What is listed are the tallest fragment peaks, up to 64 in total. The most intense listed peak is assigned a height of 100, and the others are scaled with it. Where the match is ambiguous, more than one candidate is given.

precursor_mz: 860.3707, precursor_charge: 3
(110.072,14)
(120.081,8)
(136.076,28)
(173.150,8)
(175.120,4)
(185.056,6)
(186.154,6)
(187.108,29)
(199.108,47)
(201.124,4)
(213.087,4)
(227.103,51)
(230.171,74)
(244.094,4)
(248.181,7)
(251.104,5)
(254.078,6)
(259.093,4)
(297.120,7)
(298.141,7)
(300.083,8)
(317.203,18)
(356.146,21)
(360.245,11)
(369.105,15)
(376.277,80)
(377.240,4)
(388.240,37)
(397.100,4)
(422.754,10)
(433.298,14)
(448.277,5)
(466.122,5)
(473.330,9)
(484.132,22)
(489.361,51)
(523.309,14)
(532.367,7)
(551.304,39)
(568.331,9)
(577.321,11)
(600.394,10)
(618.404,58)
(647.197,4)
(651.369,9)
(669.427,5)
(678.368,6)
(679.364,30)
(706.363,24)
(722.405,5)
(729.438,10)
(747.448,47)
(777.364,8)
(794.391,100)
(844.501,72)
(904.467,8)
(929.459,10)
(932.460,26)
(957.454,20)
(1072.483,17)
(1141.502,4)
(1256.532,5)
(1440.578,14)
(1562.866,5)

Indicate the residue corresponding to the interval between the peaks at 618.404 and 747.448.
The gap equals 129.044 and corresponds to glutamate (E), which has a residue mass of 129.043.

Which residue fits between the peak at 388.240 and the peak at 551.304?
Spacing 163.064 -> tyrosine (Y), residue mass 163.063.

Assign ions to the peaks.
y1 = 376.28 | y2 = 489.36 | y3 = 618.40 | y4 = 747.45 | y5 = 844.50 | y5^2 = 422.75 | b1 = 317.20 | b2 = 388.24 | b3 = 551.30 | b4 = 679.36 | b5 = 794.39 | b6 = 957.45 | b7 = 1072.48 | y3-H2O = 600.39 | y4-H2O = 729.44 | b5-NH3 = 777.36 | b8-H3PO4 = 1141.50 | b9-H3PO4 = 1256.53 | a2 = 360.25 | a3 = 523.31 | a4 = 651.37 | a6 = 929.46 | int(PE-CO) = 199.11 | int(PE) = 227.10 | int(QD) = 244.09 | int(EE) = 259.09 | int(PEE) = 356.15 | Y immonium = 136.08 | intact tag = 230.17

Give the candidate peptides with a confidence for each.
(+229.16)-SAYQDYDS(+79.97)DS(+79.97)DVPEELK(+229.16)
Conf.: 99%

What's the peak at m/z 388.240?
It is b2 at m/z 388.240: the first 2 residues (SA), charge 1+.

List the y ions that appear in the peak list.
y1, y2, y3, y4 and y5.